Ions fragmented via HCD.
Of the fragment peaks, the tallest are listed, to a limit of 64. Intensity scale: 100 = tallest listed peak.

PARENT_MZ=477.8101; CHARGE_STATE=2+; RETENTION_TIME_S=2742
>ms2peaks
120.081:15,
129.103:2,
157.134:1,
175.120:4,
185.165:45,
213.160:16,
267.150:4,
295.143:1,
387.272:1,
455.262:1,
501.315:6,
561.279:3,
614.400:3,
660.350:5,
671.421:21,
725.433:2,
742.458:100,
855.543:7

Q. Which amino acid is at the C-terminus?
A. Residue: arginine (R).

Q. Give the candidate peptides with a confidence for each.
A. VIAGLNVLR, 99%

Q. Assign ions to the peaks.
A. 175.120: y1, 185.165: a2, 213.160: b2, 387.272: y3, 501.315: y4, 614.400: y5, 671.421: y6, 725.433: y7-NH3, 742.458: y7, 855.543: y8

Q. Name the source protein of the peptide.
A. Heat shock 70 kDa protein 1-like (HSPA1L, P34931), residues 165 to 173; number of other genes with the same peptide: 2.

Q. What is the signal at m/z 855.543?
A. m/z 855.543: y8, the last 8 residues (IAGLNVLR), charge 1+.